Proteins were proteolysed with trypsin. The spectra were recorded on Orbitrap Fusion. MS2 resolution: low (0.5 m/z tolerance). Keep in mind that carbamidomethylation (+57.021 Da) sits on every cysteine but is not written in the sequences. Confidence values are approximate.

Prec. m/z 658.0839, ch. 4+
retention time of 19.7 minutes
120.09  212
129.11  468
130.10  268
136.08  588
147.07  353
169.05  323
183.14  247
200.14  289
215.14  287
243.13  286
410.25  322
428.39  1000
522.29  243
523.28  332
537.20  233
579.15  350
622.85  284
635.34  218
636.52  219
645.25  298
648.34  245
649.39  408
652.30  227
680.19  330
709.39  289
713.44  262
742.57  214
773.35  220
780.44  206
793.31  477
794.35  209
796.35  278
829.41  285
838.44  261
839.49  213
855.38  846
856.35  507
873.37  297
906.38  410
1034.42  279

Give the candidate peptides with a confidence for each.
1. LEAHAIGKEDDDMYSVPLKEQLK	almost certain, 99%

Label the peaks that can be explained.
* 129.11 = y(1)-H2O
* 136.08 = imm Y
* 147.07 = y(1)
* 215.14 = a(2)
* 243.13 = b(2) or y(2)-NH3
* 428.39 = y(7)^2+
* 522.29 = b(5)
* 635.34 = b(6)
* 645.25 = y(5)
* 713.44 = b(13)^2+
* 796.35 = y(21)^3+
* 829.41 = b(15)-H2O^2+
* 838.44 = b(15)^2+ or y(7)-NH3
* 855.38 = y(7)
* 856.35 = y(7) 13C

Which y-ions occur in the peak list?
y1, y5, y7 and y21.

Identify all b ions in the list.
b5, b6 and b13.

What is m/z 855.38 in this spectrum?
m/z 855.38 is y(7): the last 7 residues (PLKEQLK), charge 1+.

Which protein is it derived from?
Exosome complex component 10 homolog (Rrp6, Q9VFF3, Drosophila melanogaster), residues 712 to 734.